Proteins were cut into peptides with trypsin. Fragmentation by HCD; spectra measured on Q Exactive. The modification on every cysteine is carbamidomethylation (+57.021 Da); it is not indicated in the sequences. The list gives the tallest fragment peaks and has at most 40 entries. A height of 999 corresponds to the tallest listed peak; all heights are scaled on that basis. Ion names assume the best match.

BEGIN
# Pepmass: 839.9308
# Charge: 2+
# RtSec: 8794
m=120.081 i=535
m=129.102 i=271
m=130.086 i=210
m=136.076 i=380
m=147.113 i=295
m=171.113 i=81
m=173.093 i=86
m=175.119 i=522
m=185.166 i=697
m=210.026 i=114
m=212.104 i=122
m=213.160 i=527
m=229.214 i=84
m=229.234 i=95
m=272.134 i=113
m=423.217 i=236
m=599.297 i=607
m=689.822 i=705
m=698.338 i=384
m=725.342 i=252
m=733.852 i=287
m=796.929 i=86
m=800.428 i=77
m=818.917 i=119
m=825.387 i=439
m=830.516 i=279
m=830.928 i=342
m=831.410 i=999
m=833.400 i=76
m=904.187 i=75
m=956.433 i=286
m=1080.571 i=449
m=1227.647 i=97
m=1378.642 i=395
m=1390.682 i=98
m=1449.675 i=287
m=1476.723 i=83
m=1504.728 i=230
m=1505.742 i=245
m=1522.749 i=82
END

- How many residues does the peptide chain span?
  The peptide has 13 residues.

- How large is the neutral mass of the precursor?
  1677.847 Da, obtained as 2 × (m/z − 1.00728).

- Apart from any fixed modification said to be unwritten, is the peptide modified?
  The answer is no.

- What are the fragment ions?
  175.119 -> y1 +R, 599.297 -> y4 +FYN, 825.387 -> y6 +PE, 956.433 -> y7 +M, 698.338 -> y10++ +PWR, 733.852 -> y11++ +A, 213.160 -> b2 +VI, 1080.571 -> b9, 1227.647 -> b10 +F, 1390.682 -> b11 +Y, 1504.728 -> b12 +N, 272.134 -> y2-NH3, 1378.642 -> y10-NH3, 689.822 -> y10-NH3++, 1449.675 -> y11-NH3, 725.342 -> y11-NH3++, 185.166 -> a2, 830.928 -> p-H2O++, 831.410 -> p-NH3++, 120.081 -> imm(F), 136.076 -> imm(Y), 1505.742 -> b12 13C

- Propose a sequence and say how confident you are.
  VIAPWRMPEFYNR
Assignment confidence: 0.99
Other possibilities: nothing close

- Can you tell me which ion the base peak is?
  m/z 831.410 is due to p-NH3++, that is, the whole peptide after loss of ammonia.

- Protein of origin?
  Argininosuccinate synthase (Ass1, P16460), residues 141 to 153.

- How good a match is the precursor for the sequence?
  theoretical_mz=839.9298; error=+1.2 ppm.